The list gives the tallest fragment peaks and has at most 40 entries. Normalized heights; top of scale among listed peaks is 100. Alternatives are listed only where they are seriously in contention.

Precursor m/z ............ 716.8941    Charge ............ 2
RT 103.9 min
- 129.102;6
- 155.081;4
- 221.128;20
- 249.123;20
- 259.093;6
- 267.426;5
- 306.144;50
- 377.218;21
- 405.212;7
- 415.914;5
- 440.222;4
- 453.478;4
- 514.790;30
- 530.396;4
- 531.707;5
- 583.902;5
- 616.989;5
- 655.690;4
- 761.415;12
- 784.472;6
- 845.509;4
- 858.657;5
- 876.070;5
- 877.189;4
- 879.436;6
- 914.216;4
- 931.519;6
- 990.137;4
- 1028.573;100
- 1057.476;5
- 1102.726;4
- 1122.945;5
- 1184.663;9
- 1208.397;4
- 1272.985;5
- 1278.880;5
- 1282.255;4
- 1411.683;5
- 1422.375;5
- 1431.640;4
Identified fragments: internal-PG 155.081 | a2+ 221.128 | b2+ 249.123 | b3+ 306.144 | a4+ 377.218 | b4+ 405.212 | y10++ 514.790 | y7+ 761.415 | y9+ 931.519 | y10+ 1028.573 | y12+ 1184.663
Peptide call: TFGVPGLGISSLER
Confidence: probable, 90%
Not ruled out: none close
Modifications: none
Calculated mass: 1431.7722 Da
Share of listed intensity explained: 67%
Backbone bonds with an ion: 5 of 13
From protein: 2-oxoadipate dioxygenase/decarboxylase (CHLRE_07g342800v5, A0A2K3DKL5)
Species: Chlamydomonas reinhardtii
Measured neutral mass: 1431.774 Da
Residues the ladder does not order: T1-F2, G6-L7, G8-R14

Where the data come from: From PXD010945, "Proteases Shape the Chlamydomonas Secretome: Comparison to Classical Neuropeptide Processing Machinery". The sample was sourced from Chlamydomonas reinhardtii. The sample: material: soluble secretome of mating gametes; extract: SDS-PAGE gel slice, tryptic digest. Protease used: trypsin. The data come from Orbitrap Fusion.